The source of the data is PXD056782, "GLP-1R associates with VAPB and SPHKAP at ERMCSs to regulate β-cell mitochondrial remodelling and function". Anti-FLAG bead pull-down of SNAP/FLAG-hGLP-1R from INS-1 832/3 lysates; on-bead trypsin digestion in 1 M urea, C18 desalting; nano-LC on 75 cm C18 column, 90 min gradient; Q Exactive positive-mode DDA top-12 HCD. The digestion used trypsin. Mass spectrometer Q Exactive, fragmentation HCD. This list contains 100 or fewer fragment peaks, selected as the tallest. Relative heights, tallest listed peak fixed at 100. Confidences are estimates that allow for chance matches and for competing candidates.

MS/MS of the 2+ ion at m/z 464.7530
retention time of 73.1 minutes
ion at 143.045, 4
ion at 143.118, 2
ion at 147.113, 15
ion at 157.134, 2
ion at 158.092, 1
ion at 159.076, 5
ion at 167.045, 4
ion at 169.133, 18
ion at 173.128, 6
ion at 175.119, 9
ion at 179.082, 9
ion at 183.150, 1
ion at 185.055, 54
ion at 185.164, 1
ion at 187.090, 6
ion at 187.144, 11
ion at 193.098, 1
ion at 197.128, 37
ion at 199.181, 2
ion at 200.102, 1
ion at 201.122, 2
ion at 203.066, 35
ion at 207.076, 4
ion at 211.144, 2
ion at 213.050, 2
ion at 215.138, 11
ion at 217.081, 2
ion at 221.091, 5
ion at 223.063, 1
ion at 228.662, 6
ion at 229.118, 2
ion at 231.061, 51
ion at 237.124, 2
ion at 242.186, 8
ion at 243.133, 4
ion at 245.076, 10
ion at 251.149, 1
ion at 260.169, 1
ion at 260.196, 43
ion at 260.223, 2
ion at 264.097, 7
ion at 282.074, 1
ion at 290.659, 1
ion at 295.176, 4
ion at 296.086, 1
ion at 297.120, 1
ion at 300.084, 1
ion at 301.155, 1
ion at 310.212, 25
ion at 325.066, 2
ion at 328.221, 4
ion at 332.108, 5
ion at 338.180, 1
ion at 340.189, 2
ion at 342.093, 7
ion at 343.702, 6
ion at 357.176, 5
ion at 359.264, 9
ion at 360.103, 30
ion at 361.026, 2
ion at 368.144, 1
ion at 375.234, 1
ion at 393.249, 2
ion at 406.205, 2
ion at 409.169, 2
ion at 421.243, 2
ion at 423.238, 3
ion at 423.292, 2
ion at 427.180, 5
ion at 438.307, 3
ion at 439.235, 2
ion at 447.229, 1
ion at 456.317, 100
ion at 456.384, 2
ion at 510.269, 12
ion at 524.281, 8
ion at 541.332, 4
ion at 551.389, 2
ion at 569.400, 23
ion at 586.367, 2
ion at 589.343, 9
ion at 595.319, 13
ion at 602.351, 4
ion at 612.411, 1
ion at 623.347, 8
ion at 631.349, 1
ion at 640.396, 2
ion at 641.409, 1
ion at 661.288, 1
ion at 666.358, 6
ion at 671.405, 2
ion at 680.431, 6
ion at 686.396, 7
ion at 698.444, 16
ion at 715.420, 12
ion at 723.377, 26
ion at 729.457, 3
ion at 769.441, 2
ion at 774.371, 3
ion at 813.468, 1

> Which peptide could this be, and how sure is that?
1) DDEIPVLK	99%

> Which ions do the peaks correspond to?
y1 +K (147.113), y2 +L (260.196), y3 +V (359.264), y4 +P (456.317), y4++ (228.662), y5 +I (569.400), y6 +E (698.444), y7 +D (813.468), b2 +DD (231.061), b3 +E (360.103), y2-H2O (242.186), y4-H2O (438.307), y6-H2O (680.431), b2-H2O (213.050), b3-H2O (342.093), a2 (203.066), a3 (332.108), int. PV-CO (169.133), int. IP-CO (183.150), int. PV (197.128), int. IP (211.144), int. EI-CO (215.138), int. DE-CO (217.081), int. EI (243.133), int. DE (245.076), int. IPV (310.212), int. IPVL (423.292)

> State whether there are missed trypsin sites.
Count: 0.

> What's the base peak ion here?
The ion y4 accounts for m/z 456.317: the last 4 residues (PVLK), charge 1+.

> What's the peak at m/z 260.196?
At m/z 260.196: y2, corresponding to the last 2 residues (LK), charge 1+.